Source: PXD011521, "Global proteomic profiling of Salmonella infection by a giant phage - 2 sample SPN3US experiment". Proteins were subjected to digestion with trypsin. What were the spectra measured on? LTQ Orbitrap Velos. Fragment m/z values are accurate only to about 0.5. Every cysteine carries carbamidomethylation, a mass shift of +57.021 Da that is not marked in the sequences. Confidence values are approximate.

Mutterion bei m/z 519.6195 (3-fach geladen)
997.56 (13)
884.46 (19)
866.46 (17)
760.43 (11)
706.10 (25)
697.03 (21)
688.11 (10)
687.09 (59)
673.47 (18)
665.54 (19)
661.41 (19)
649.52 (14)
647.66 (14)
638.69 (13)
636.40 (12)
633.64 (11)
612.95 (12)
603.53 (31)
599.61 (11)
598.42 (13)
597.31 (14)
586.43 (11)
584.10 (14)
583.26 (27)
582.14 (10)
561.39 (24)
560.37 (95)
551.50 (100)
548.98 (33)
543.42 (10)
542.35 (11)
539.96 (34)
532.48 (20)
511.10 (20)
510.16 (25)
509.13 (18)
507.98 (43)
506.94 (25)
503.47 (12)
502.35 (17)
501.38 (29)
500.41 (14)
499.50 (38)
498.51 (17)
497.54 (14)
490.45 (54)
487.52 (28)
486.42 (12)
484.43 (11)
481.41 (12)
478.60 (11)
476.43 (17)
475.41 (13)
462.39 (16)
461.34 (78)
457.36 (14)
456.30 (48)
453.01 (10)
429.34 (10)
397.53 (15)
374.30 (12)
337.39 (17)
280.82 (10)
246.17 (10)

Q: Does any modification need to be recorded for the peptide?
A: No, there is none to report.

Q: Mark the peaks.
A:
y2 +VK 246.17
y3 +Q 374.30
y4 +S 461.34
y5 +V 560.37
y5 2+ 280.82
y6 +I 673.47
y6 2+ 337.39
y9 2+ +PDE 507.98
y10 2+ +S 551.50
y12 2+ +GL 636.40
y13 2+ +T 687.09
b5 456.30
b9 884.46
b10 +I 997.56
b10 2+ 499.50
b11 2+ +V 548.98
b14 2+ +SQV 706.10
b9-H2O 866.46
b10-H2O 2+ 490.45
b11-H2O 2+ 539.96
b14-H2O 2+ 697.03
y5-H2O or y10-H2O 2+ 542.35
b5 isotope 457.36
y4 isotope 462.39
y5 isotope 561.39

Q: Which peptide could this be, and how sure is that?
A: ALTGLSPDEIVSQVK 99%

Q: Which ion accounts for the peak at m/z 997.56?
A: The ion b10 gives the peak at m/z 997.56; it corresponds to the first 10 residues (ALTGLSPDEI), charge 1+.

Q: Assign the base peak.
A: mz=551.50; ion=y10 2+; description=the last 10 residues (SPDEIVSQVK), charge 2+

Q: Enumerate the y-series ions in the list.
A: y2, y3, y4, y5, y6, y9, y10, y12 and y13.

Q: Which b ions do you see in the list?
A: b5, b9, b10, b11 and b14.